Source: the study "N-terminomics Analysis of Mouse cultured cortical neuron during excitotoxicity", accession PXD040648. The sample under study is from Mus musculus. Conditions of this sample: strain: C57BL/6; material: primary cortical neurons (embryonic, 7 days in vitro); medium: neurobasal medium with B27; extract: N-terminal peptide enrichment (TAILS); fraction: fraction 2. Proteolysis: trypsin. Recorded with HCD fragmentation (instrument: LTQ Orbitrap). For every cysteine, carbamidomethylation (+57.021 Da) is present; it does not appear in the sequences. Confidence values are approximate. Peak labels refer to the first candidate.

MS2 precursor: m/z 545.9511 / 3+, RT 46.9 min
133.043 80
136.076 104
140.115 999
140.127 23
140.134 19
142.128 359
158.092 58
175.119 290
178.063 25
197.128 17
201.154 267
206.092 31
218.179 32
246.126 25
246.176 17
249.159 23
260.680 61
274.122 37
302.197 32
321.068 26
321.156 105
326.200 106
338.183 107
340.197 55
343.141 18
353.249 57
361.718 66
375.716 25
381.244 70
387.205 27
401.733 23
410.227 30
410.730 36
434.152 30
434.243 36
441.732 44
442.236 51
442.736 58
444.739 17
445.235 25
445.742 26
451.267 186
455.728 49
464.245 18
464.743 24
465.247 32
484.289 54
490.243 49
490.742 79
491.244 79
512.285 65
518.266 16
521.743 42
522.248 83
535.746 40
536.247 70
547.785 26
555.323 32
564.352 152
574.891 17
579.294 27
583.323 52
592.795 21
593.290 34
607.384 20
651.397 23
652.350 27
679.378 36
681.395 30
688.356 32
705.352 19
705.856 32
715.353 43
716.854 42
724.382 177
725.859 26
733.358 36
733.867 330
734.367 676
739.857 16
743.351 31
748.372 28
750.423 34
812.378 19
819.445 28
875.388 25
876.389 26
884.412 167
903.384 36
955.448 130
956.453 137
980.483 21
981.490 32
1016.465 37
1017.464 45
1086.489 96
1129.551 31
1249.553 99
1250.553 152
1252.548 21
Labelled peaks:
| m/z | ion |
|---|---|
| 175.119 | y1 +R |
| 338.183 | y2 +Y |
| 451.267 | y3 +L |
| 564.352 | y4 +L |
| 724.382 | y5 +C |
| 884.412 | y6 +C |
| 955.448 | y7 +A |
| 1086.489 | y8 +M |
| 1249.553 | y9 +Y |
| 705.352 | y10^2 +K(me2+4) |
| 733.867 | y11^2 +G |
| 681.395 | b5 |
| 593.290 | b9^2 |
| 158.092 | y1-NH3 |
| 321.156 | y2-NH3 |
| 434.243 | y3-NH3 |
| 142.128 | a1 |
| 381.244 | GK(me2+4)Y internal |
| 387.205 | CLL internal |
| 434.152 | CCL internal |
| 512.285 | GK(me2+4)YM internal |
| 133.043 | C(cam) immonium |
| 136.076 | Y immonium |
| 705.856 | y10^2+i |
| 956.453 | y7+i |
| 1250.553 | y9+i |
Proposed peptide: (me2+4)-HGK(me2+4)YMACCLLYR, probability 90%
PTMs: a deuterated dimethyl label on the N-terminus and a deuterated dimethyl label on K3 | Formula: C72H106[2H]8N20O17S3 | Monoisotopic mass: 1634.8335 Da | Precursor error: -1.2 ppm | Matched intensity: 41% | Backbone bonds with an ion: 11 of 11 | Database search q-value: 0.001 | Measured neutral mass: 1634.831 Da | Order taken from the database: none